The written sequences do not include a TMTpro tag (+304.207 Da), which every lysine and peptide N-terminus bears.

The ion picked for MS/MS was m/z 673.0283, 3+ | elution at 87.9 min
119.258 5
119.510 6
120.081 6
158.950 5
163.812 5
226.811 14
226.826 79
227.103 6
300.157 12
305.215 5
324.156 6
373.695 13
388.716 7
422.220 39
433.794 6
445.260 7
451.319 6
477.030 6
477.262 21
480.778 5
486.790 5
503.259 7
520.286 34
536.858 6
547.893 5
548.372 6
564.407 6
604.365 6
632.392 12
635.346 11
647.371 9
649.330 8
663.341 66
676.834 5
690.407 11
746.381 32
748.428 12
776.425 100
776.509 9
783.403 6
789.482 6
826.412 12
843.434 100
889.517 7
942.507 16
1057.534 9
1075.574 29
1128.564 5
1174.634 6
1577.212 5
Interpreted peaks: y4 = 520.29 | y5 = 649.33 | y6 = 746.38 | y6^2 = 373.70 | y7 = 843.43 | y7^2 = 422.22 | y8 = 942.51 | y9 = 1057.53 | y10 = 1128.56 | b2 = 477.26 | b3 = 663.34 | b4 = 776.43 | b5 = 889.52 | b7 = 1075.57 | b8 = 1174.63 | y4-NH3 = 503.26 | y7-NH3 = 826.41 | a3 = 635.35 | a4 = 748.43 | internal-PE = 227.10 | internal-LAD = 300.16 | internal-PPE = 324.16 | imm(F) = 120.08 | whole tag = 305.22
Likeliest peptide: GDWLLADVPPEPFTR - very high, 99%
Modifications: only the fixed ones
Measured neutral mass: 2016.063 Da
Stretches of unproven order: G1-D2, P12-R15

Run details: The proteins had been digested by trypsin. Acquisition instrument: Orbitrap Fusion Lumos.